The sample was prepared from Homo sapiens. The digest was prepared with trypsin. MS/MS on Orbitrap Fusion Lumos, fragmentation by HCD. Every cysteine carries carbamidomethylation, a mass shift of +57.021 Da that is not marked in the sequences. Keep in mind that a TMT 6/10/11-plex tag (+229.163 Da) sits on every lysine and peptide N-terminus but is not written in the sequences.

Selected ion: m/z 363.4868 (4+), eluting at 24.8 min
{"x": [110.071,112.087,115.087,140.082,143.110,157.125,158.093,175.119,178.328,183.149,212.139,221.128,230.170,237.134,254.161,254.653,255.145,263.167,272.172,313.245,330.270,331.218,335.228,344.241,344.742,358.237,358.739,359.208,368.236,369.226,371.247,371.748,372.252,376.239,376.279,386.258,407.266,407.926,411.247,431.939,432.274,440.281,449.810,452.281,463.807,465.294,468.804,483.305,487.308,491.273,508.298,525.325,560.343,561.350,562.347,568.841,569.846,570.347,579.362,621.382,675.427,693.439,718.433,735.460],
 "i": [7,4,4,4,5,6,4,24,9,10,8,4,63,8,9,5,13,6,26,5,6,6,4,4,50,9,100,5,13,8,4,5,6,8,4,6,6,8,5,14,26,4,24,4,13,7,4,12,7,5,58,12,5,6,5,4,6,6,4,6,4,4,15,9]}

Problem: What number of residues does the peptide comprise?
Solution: A total of 8 residues.

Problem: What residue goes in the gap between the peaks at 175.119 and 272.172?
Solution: The gap comes to 97.053. The residue that fits is proline (P), residue mass 97.053.

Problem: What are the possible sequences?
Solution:
- EKPLPRPR	almost certain, 99%

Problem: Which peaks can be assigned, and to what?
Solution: 175.119 is y1, 272.172 is y2, 525.325 is y4, 263.167 is y4(2+), 735.460 is y6, 368.236 is y6(2+), 358.739 is b2(2+), 407.266 is b3(2+), 463.807 is b4(2+), 158.093 is y1-17, 254.161 is y2-18, 255.145 is y2-17, 411.247 is y3-17, 508.298 is y4-17, 254.653 is y4-17(2+), 621.382 is y5-17, 718.433 is y6-17, 331.218 is a1, 561.350 is PLPRP internal, 112.087 is Imm-R-17, 230.170 is intact tag

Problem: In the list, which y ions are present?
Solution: y1, y2, y4 and y6.

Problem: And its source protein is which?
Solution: Ribosome biogenesis regulatory protein homolog (RRS1, Q15050), residues 102 to 109.